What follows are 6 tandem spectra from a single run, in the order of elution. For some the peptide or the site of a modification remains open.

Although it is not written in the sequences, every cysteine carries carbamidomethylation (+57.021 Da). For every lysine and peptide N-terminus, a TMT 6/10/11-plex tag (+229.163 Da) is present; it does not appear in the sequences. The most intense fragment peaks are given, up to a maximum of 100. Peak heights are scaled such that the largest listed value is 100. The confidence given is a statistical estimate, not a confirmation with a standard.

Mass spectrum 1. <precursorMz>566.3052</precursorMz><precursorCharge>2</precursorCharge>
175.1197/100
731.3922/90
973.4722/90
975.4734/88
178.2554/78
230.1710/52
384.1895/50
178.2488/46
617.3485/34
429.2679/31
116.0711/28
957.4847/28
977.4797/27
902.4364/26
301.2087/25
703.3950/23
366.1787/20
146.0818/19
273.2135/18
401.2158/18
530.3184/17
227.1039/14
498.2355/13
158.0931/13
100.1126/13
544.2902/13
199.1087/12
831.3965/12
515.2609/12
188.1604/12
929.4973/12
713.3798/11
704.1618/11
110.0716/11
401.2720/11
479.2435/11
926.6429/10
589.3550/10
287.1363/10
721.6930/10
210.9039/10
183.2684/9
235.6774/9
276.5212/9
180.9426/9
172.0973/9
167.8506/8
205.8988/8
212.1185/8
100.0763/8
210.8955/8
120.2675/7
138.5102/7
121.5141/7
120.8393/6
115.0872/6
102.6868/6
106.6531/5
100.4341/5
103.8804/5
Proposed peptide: AQTSNPER [near certain]
Ion assignments: y1 (175.1197), b5 (731.3922), whole tag (230.1710), y3-NH3 (384.1895), b4 (617.3485), b2 (429.2679), b7 (957.4847), b1 (301.2087), a5 (703.3950), a1 (273.2135), y3 (401.2158), b3 (530.3184), y4-NH3 (498.2355), y1-NH3 (158.0931), y7 (831.3965), y4 (515.2609), a7 (929.4973), b5-H2O (713.3798), a2 (401.2720), a4 (589.3550), y2-NH3 (287.1363)

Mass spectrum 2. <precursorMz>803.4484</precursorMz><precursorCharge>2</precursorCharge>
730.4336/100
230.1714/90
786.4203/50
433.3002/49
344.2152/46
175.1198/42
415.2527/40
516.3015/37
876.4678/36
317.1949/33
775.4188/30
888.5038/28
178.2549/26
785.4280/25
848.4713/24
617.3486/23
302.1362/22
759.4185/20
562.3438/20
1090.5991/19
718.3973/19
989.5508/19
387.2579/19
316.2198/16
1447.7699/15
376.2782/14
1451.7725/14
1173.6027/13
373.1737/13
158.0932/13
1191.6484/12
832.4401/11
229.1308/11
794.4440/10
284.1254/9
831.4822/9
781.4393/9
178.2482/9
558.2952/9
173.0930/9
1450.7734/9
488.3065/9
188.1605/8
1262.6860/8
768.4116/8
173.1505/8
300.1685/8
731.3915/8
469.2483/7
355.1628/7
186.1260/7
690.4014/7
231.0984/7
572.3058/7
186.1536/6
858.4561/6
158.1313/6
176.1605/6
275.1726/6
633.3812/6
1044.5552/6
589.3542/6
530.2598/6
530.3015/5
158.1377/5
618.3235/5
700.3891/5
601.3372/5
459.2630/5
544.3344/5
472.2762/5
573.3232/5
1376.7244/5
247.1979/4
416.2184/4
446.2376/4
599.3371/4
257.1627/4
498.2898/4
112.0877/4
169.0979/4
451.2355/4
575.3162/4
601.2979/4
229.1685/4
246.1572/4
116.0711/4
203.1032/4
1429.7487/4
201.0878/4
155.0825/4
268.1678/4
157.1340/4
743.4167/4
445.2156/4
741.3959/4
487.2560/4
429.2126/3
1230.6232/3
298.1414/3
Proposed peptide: NATTTGTPAEGK [near certain]
Ion assignments: y5 (730.4336), whole tag (230.1714), y2 (433.3002), b1 (344.2152), b2 (415.2527), b3 (516.3015), b7 (876.4678), b6 (775.4188), y7 (888.5038), a7 (848.4713), b4 (617.3486), y3 (562.3438), y9 (1090.5991), b5 (718.3973), y8 (989.5508), a2 (387.2579), a1 (316.2198), y1 (376.2782), b10 (1173.6027), y10 (1191.6484), parent-H2O++ (794.4440), y6 (831.4822), int AT (173.0930), a3 (488.3065), y11 (1262.6860), int PAEG (355.1628), a5 (690.4014), b7-H2O (858.4561), y4 (633.3812), b9 (1044.5552), a4 (589.3542), b5-H2O (700.3891), y3-H2O (544.3344), b4-H2O (599.3371), b3-H2O (498.2898), int PA (169.0979), int TT (203.1032), int AE (201.0878), int AT-H2O (155.0825), b11 (1230.6232), int PAE (298.1414)

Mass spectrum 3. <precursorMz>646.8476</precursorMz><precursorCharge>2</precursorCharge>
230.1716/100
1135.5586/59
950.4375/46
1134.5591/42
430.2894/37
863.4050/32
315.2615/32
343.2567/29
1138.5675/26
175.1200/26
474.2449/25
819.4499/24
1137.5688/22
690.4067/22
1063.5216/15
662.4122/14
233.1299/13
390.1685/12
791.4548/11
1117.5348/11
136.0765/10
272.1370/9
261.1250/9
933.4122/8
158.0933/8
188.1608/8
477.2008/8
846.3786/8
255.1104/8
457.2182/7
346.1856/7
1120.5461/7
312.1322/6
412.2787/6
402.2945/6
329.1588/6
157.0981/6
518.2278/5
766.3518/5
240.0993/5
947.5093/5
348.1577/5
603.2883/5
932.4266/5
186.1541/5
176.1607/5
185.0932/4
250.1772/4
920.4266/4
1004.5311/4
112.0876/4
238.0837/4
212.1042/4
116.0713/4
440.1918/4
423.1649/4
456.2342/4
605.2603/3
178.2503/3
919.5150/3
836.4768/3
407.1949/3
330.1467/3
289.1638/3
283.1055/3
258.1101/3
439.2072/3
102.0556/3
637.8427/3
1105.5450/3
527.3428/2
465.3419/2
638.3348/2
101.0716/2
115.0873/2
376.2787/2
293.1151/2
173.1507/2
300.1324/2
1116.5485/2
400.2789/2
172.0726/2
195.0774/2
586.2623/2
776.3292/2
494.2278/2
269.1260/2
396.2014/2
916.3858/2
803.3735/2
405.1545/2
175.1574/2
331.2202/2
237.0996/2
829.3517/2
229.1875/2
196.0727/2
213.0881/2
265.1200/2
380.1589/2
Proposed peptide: ISPYEQGNR [near certain]
Ion assignments: whole tag (230.1716), y8 (950.4375), b2 (430.2894), y7 (863.4050), a1 (315.2615), b1 (343.2567), y1 (175.1200), y4 (474.2449), b5 (819.4499), b4 (690.4067), a4 (662.4122), int PY-CO (233.1299), int PYE (390.1685), a5 (791.4548), imm Y (136.0765), y2-NH3 (272.1370), int PY (261.1250), y8-NH3 (933.4122), y1-NH3 (158.0933), int SPYE (477.2008), y7-NH3 (846.3786), y4-NH3 (457.2182), y3 (346.1856), b2-H2O (412.2787), a2 (402.2945), y3-NH3 (329.1588), int SP-CO (157.0981), int PYEQ (518.2278), y6 (766.3518), int EQ-H2O (240.0993), b6 (947.5093), int SPY (348.1577), y5 (603.2883), y8-H2O (932.4266), int SP (185.0932), b7 (1004.5311), imm R-NH3 (112.0876), y4-H2O (456.2342), a6 (919.5150), int SPY-H2O (330.1467), y2 (289.1638), int EQ (258.1101), imm E (102.0556), parent-H2O++ (637.8427), b3 (527.3428), parent-NH3++ (638.3348), imm Q (101.0716), int YE (293.1151), int QGN (300.1324), int GN (172.0726), y5-NH3 (586.2623), int YE-CO (265.1200)

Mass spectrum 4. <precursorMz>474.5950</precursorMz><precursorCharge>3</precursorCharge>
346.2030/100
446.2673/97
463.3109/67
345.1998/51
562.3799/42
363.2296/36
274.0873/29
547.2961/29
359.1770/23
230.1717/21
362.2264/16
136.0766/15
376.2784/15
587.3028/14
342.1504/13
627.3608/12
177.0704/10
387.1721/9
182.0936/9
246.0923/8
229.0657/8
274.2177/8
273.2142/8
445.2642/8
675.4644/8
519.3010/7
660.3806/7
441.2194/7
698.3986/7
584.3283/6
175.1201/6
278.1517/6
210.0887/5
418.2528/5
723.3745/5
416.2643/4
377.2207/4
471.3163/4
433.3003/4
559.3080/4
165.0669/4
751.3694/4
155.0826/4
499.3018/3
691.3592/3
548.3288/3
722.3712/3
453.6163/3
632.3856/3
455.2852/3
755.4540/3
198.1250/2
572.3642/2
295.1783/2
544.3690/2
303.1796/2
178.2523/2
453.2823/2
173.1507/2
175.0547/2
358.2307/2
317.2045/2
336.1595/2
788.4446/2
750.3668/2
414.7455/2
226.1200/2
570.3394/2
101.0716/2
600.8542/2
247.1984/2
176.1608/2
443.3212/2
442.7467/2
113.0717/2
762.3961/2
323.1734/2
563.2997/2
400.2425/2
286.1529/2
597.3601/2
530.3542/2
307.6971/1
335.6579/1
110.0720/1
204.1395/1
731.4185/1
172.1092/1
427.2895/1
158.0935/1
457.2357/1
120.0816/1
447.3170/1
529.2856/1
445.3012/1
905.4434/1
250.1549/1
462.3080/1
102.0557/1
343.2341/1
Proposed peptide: STEIAGAM[Oxidation]LQR [very likely]
Ion assignments: b3 (547.2961), whole tag (230.1717), y6-CH4SO (627.3608), a3 (519.3010), b4 (660.3806), y7-CH4SO (698.3986), y1 (175.1201), b2 (418.2528), y3 (416.2643), y4-CH4SO (499.3018), y6 (691.3592), a4 (632.3856), y2 (303.1796), b1 (317.2045), b6 (788.4446), y5-CH4SO (570.3394), imm Q (101.0716), y7 (762.3961), y4 (563.2997), b2-H2O (400.2425), y2-NH3 (286.1529), b5 (731.4185), y1-NH3 (158.0935), b3-H2O (529.2856), imm E (102.0557)

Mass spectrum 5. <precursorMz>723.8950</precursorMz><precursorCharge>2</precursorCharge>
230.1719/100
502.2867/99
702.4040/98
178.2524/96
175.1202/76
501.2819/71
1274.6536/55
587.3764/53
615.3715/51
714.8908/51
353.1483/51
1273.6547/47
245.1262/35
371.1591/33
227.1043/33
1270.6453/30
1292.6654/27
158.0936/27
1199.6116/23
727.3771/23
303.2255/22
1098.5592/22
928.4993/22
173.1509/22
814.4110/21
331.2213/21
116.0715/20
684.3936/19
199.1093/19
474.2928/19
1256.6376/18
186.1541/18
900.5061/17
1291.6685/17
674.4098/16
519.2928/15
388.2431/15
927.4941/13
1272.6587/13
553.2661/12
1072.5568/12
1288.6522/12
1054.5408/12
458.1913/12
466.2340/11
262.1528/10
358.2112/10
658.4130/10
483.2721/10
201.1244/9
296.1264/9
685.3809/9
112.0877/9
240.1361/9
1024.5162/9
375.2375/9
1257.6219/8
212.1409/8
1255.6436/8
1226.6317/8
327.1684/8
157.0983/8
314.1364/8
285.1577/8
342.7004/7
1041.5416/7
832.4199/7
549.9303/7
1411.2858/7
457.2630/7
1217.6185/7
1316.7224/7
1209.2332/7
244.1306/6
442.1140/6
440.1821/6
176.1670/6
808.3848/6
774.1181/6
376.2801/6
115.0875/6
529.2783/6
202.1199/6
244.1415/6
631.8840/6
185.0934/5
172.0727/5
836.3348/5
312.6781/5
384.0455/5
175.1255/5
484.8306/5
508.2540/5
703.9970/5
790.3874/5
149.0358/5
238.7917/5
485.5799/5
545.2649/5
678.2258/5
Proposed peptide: unknown

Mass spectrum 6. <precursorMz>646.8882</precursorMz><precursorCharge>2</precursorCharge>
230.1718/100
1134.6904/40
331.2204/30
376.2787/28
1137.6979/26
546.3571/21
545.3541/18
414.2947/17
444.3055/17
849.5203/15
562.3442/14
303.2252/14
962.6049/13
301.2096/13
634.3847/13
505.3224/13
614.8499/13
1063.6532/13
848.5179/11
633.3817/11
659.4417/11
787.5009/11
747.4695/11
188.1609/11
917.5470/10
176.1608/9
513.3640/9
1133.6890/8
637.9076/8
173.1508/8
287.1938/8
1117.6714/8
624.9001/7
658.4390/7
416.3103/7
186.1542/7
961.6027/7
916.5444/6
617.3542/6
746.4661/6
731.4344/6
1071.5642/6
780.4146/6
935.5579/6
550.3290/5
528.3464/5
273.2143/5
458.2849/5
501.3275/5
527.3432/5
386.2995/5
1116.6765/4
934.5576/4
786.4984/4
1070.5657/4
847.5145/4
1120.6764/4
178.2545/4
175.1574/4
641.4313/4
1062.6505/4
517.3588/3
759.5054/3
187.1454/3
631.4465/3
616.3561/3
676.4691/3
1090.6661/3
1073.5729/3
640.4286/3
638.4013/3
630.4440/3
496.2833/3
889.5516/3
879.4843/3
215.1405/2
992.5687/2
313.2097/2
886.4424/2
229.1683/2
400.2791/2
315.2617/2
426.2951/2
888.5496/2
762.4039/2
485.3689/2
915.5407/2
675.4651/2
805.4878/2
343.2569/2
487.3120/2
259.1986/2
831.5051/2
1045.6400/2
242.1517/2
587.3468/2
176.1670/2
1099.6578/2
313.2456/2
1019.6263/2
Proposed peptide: ALVW[Dioxidation]GEK [very likely]
Ion assignments: whole tag (230.1718), y1 (376.2787), b2 (414.2947), y3 (562.3442), b1 (301.2096), y2 (505.3224), b3 (513.3640), b4 (731.4344), y4 (780.4146), a1 (273.2143), a2 (386.2995), y5 (879.4843), y6 (992.5687), y4-H2O (762.4039), a3 (485.3689), y2-H2O (487.3120)

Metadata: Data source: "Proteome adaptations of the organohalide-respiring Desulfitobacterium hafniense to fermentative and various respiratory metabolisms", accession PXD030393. Sample source (organism): Desulfitobacterium hafniense DCB-2. The sample: strain: DCB-2; material: cells; extract: OFF-Gel peptide fraction; fraction: 07. Proteolysis: trypsin. Tandem mass spectra were obtained on Orbitrap Fusion Lumos by means of HCD fragmentation.